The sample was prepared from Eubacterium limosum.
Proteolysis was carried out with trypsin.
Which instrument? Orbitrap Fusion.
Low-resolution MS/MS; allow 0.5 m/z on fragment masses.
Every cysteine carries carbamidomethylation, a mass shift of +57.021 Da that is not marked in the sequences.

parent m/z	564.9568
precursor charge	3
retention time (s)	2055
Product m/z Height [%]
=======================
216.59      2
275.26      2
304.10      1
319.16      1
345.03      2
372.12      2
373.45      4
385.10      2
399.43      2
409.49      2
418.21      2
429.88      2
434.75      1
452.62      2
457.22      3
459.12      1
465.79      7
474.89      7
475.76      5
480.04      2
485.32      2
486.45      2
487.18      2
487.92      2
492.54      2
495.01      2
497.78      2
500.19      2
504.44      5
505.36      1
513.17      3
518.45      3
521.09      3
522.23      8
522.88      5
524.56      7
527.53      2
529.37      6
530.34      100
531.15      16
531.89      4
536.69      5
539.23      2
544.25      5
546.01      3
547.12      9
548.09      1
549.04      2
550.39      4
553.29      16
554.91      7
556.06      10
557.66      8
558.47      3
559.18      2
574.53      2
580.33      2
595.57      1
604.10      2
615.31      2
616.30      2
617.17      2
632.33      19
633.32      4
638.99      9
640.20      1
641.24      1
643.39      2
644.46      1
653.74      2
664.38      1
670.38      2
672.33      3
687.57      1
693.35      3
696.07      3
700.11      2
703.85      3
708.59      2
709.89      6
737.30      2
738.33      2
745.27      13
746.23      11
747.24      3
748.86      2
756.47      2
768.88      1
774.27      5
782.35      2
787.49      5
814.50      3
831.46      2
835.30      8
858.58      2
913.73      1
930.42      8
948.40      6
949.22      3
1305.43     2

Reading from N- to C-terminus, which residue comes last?
K = lysine.

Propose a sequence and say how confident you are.
SDTLSTTELIDELQK
Est. probability: 0.99

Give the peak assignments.
632.33 = y5, 745.27 = y6, 638.99 = y11²⁺, 522.23 = b10-H2O²⁺, 835.30 = b8, 930.42 = b9-H2O, 474.89 = b9²⁺, 709.89 = b13²⁺, 948.40 = b9, 633.32 = y5 iso1, 949.22 = b9 iso1, 429.88 = y7²⁺, 615.31 = y5-NH3, 858.58 = y7

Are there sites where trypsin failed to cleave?
It has none.

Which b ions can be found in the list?
b8, b9 and b13.